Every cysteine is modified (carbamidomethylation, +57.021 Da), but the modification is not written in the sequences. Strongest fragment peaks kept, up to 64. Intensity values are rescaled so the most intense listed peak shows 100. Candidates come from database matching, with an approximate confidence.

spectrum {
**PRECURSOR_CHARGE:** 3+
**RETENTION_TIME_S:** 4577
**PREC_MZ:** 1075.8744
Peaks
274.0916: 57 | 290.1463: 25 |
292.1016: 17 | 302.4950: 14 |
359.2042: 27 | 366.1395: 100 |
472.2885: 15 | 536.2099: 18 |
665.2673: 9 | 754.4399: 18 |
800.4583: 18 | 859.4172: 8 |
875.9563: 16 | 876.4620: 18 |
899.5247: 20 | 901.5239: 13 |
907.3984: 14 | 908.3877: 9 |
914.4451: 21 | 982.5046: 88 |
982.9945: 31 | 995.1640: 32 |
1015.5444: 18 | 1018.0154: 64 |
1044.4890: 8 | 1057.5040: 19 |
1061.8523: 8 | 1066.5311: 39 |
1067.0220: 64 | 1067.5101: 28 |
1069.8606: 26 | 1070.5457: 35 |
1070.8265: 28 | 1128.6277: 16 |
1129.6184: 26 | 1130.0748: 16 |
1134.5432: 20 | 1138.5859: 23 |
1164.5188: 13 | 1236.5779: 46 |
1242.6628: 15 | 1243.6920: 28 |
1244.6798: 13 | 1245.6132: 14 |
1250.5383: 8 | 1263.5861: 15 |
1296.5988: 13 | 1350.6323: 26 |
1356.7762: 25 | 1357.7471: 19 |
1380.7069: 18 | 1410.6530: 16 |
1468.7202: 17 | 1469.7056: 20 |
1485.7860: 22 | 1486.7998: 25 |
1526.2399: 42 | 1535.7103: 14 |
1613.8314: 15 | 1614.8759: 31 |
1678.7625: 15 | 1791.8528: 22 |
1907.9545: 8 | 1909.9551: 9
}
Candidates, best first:
- LELELRPTGEIEQ(+0.98)YSVSATYELQREDR | 0.40
- LELELRPTGEIEQYSVSATYELQ(+0.98)REDR | 0.10
- another sequence or form | 0.50
Same sequence; the site is what is uncertain.
Peaks accounted for (first sequence): y2 290.1463; b6 754.4399; y17(2+) 1044.4890; p-18(3+) 1069.8606; y21(2+) 1236.5779; y10-17 1263.5861; y11-17 1350.6323; b25(2+) 1468.7202; b26(2+) 1526.2399

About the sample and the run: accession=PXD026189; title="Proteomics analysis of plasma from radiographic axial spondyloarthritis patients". The sample analysed here came from Homo sapiens. Recorded for this sample: material: depleted plasma; time: baseline; treatment: none (pre-treatment); clinical group: axial spondyloarthritis, responder. Proteins were cut into peptides with trypsin. The instrument used was Q Exactive HF.